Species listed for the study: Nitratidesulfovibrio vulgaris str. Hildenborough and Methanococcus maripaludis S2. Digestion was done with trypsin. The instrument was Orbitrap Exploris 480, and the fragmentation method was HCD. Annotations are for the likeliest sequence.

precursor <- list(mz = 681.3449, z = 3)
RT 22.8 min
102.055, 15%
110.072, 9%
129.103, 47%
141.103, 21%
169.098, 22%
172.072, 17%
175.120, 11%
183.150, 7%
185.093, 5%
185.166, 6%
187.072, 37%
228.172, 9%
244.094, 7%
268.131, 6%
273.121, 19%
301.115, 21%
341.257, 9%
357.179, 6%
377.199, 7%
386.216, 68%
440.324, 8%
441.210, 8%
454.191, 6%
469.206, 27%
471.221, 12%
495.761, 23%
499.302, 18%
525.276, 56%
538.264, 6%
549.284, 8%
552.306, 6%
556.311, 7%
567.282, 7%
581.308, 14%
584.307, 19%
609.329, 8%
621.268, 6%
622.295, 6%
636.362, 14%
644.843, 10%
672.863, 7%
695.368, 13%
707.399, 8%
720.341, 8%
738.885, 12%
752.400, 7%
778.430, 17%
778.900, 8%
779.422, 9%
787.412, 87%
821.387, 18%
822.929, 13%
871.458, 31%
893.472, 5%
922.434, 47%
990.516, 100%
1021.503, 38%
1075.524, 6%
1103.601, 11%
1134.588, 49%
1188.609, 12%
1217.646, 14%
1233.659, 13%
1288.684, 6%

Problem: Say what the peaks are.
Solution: 175.12 [y1 +R]; 386.22 [y4 +PGG]; 499.30 [y5 +L]; 636.36 [y6 +H]; 707.40 [y7 +A]; 778.43 [y8 +A]; 893.47 [y9 +D]; 990.52 [y10 +P]; 495.76 [y10^2]; 1103.60 [y11 +L]; 552.31 [y11^2]; 1217.65 [y12 +N]; 609.33 [y12^2]; 1288.68 [y13 +A]; 644.84 [y13^2]; 695.37 [y14^2 +T]; 738.89 [y15^2 +S]; 787.41 [y16^2 +P]; 822.93 [y17^2 +A]; 871.46 [y18^2 +P]; 172.07 [b3 +GGG]; 301.12 [b4 +E]; 469.21 [b6 +PA]; 778.90 [y16-NH3^2]; 273.12 [a4]; 441.21 [a6]; 141.10 [internal PA-CO]; 169.10 [internal PA]; 185.09 [internal PS]; 187.07 [internal GE]; 244.09 [internal GGE]; 357.18 [internal APST]; 471.22 [internal PSTAN]; 584.31 [internal PSTANL]; 102.06 [imm(E)]; 110.07 [imm(H)]

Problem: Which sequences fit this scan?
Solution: GGGEPAPSTANLPDAAHLPGGR
Posterior probability: 99%
Probably co-isolated: KVIVTTVEDAMR (2+, m/z 681.38): 228.17 [b2]; 341.26 [b3]; 377.20 [y3]; 440.32 [b4]; 621.27 [y5]; 720.34 [y6]; 821.39 [y7]; 922.43 [y8]; 1021.50 [y9]; 1134.59 [y10]; 1233.66 [y11]